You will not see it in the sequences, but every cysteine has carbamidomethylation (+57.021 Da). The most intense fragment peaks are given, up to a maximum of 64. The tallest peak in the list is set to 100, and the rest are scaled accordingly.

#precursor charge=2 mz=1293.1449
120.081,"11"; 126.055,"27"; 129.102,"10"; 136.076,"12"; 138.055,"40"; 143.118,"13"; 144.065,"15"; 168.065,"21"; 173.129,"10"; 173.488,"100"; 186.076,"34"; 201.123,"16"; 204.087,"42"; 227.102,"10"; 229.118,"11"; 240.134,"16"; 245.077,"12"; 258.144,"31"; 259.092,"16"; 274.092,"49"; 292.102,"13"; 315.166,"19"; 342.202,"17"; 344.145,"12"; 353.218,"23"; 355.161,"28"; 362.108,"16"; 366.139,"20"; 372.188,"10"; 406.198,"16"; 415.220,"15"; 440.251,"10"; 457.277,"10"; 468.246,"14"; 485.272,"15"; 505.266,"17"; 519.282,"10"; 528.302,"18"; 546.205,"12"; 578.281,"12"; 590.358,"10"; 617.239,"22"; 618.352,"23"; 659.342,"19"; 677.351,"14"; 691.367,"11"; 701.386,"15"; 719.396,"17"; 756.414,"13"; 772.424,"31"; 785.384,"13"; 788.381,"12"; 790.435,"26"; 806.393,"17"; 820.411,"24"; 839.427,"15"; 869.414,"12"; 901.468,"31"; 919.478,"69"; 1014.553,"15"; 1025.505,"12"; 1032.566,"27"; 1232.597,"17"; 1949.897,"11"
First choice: GISLNPEQWSQLKEQISDIDDAV
Reliability: weak
Alternatives: none
Assigned peaks:
mz,ion
143.118,a2
240.134,b3-H2O
258.144,b3
353.218,b4-H2O
457.277,a5
468.246,b5-NH3
485.272,b5
839.427,b8
1025.505,b9
1232.597,y11

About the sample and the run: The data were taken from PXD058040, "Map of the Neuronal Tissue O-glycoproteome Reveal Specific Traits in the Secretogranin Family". Species of origin: Homo sapiens. Sample details: strain: SH-SY5Y; material: conditioned culture medium (secretome); genotype: wild type; medium: serum-free RPMI. Digestion of the proteins employed trypsin. Peptides were fragmented with HCD and the spectra were recorded on Orbitrap Fusion.